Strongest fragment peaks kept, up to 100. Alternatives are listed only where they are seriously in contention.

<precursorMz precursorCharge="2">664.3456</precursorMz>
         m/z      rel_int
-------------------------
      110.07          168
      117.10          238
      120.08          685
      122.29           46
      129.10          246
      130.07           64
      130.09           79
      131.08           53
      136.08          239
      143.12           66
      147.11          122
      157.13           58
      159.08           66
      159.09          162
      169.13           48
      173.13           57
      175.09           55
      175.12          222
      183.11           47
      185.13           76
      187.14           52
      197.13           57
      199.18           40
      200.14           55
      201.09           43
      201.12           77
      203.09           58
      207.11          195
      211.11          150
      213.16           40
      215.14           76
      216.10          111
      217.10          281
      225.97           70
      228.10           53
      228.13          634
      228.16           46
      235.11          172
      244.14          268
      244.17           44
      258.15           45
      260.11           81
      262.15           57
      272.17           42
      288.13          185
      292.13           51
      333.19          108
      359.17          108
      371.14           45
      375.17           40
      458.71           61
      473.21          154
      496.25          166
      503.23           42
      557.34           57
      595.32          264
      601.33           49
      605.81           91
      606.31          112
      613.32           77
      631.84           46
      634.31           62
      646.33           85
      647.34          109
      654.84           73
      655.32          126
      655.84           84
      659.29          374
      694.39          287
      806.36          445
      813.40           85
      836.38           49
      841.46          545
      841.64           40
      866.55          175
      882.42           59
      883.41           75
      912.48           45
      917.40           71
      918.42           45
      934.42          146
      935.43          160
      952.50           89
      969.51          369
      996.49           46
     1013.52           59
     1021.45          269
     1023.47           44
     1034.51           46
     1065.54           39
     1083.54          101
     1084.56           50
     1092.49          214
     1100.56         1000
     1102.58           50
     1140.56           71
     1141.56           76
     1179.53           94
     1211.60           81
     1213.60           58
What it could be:
1) VQMQFVVYGTR: 99%
PTMs: none | Elemental formula: C60H94N16O16S | Theoretical neutral mass: 1326.6754 Da | Precursor error: +0.9 ppm | Intensity explained: 43% | Cleavages seen: 8 of 10 | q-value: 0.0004 | Neutral mass: 1326.677 Da | Order taken from the database: V1-Q2, G9-T10
Fragment annotation: 120.08 immonium F, 131.08 internal GT-CO, 136.08 immonium Y, 159.08 internal GT, 175.12 y1, 200.14 a2, 211.11 b2-NH3, 228.13 b2, 260.11 internal QM, 333.19 y3, 359.17 b3, 496.25 y4, 595.32 y5, 605.81 y10-H2O++, 606.31 a5, 634.31 b5, 655.84 p-NH3++, 694.39 y6, 841.46 y7, 952.50 y8-NH3, 969.51 y8, 1034.51 b9-H2O, 1083.54 y9-NH3, 1100.56 y9

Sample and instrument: The sample was taken from Scophthalmus maximus. Conditions of this sample: material: liver lipid droplets; time: 48 hours post-injection; treatment: PBS injection (control). Proteins were cut into peptides with trypsin. Instrument = Q Exactive HF; fragmentation = HCD.